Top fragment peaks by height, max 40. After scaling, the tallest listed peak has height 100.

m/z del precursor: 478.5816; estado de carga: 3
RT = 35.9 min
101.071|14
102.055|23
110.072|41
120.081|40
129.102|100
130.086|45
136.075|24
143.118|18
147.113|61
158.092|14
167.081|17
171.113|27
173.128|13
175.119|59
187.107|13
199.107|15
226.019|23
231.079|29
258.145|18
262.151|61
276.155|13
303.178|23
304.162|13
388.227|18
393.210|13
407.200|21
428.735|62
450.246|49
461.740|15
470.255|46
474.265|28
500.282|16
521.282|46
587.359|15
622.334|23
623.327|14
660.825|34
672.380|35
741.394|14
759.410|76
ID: IEREKEELMEK [0.99]
Modified residues: none
Molecular formula: C60H104N16O22S
Mass error: -0.1 ppm
Explained intensity: 25%
Backbone bonds with an ion: 4 of 10
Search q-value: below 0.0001
Taxon: Mus musculus
Explained peaks:
imm. E 102.055
y1-H2O 129.102
y1-NH3 130.086
y1 147.113
y2-H2O 258.145
y2 276.155
b6++ 393.210
y10++ 660.825

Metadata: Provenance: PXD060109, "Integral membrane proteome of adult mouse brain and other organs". The sample was obtained from Mus musculus. Conditions of this sample: genotype: wild type; material: lung; extract: integral membrane fraction (carbonate-extracted); time: adult. Proteins were proteolysed with trypsin.